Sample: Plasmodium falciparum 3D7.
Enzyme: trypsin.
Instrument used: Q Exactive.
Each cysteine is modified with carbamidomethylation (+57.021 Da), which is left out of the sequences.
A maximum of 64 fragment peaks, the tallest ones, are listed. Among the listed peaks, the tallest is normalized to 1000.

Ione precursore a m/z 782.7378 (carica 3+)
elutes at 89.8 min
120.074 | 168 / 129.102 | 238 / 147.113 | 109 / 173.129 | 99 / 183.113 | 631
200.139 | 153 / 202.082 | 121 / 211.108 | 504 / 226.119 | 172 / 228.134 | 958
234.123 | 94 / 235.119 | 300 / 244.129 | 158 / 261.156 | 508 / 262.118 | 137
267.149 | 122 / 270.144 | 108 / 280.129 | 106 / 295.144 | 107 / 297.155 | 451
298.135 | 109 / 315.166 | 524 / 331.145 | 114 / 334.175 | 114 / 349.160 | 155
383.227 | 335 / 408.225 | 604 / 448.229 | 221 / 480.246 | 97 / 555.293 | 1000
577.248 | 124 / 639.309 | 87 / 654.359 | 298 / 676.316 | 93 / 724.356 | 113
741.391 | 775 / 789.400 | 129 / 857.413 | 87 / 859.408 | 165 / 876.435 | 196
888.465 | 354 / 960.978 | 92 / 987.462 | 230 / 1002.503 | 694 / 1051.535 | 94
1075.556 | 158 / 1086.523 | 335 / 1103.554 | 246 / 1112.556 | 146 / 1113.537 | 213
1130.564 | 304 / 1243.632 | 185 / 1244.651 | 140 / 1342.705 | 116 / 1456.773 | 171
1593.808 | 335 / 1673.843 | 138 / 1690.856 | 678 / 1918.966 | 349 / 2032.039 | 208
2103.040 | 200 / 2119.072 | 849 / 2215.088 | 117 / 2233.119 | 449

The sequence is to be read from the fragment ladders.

For the precursor at m/z 782.7378 in charge state 3+, the neutral mass is 2345.192 Da.

y series, C-terminal residue first, counted from water plus a proton (19.018):
y1 147.113: +128.095 = K
y2 261.156: +114.043 = N
y3 408.225: +147.069 = F
y4 555.293: +147.068 = F
y5 654.359: +99.066 = V
y6 741.391: +87.032 = S
y7 888.465: +147.074 = F
y8 1002.503: +114.038 = N
y9 1130.564: +128.061 = Q
y10 1243.632: +113.068 = L/I
y11 1342.705: +99.073 = V
y13 1593.808: +251.103 = a gap that could be H + N
y14 1690.856: +97.048 = P
y 2032.039: +341.183 = an unresolved gap
y 2119.072: +87.033 = S
y 2233.119: +114.047 = N
Between the last y ion and the whole peptide (MH+): 113.08 = L/I

b ions: N-terminus first, starting mass one proton (1.007):
b2 228.134: +227.127 = a gap that could be A + R, or L/I + N, or Q + V
b3 315.166: +87.032 = S
b 1103.554: +788.388 = an unresolved gap

These singly charged ions give only part of the sequence: LNS{341.183}P{251.103}VLQNFSVFFNK. I and L are not distinguished.

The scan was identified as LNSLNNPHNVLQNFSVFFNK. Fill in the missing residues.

- LNN: calculated 341.170, observed 341.183
- HN: calculated 251.102, observed 251.103
Whole peptide: calculated 2345.192 Da, measured 2345.192.

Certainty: confident
Assignments:
| m/z | ion |
|---|---|
| 129.102 | y1-18 |
| 147.113 | y1 |
| 200.139 | a2 |
| 202.082 | int(NS) |
| 211.108 | b2-17 |
| 228.134 | b2 |
| 234.123 | int(NF-28) |
| 235.119 | int(PH) |
| 244.129 | y2-17 |
| 261.156 | y2 |
| 262.118 | int(NF) |
| 267.149 | int(FF-28) |
| 295.144 | int(FF) |
| 297.155 | b3-18 |
| 298.135 | b3-17 |
| 315.166 | b3 |
| 334.175 | int(FSV) |
| 349.160 | int(NPH) |
| 408.225 | y3 |
| 448.229 | int(PHNV) |
| 555.293 | y4 |
| 639.309 | b6-17 |
| 654.359 | y5 |
| 741.391 | y6 |
| 888.465 | y7 |
| 960.978 | b17-18^2 |
| 987.462 | b9-17 |
| 1002.503 | y8 |
| 1051.535 | y18-17^2 |
| 1086.523 | b10-17 |
| 1103.554 | b10 |
| 1112.556 | y9-18 |
| 1113.537 | y9-17 |
| 1130.564 | y9 |
| 1243.632 | y10 |
| 1342.705 | y11 |
| 1456.773 | y12 |
| 1593.808 | y13 |
| 1673.843 | y14-17 |
| 1690.856 | y14 |
| 1918.966 | y16 |
| 2032.039 | y17 |
| 2119.072 | y18 |
| 2215.088 | y19-18 |
| 2233.119 | y19 |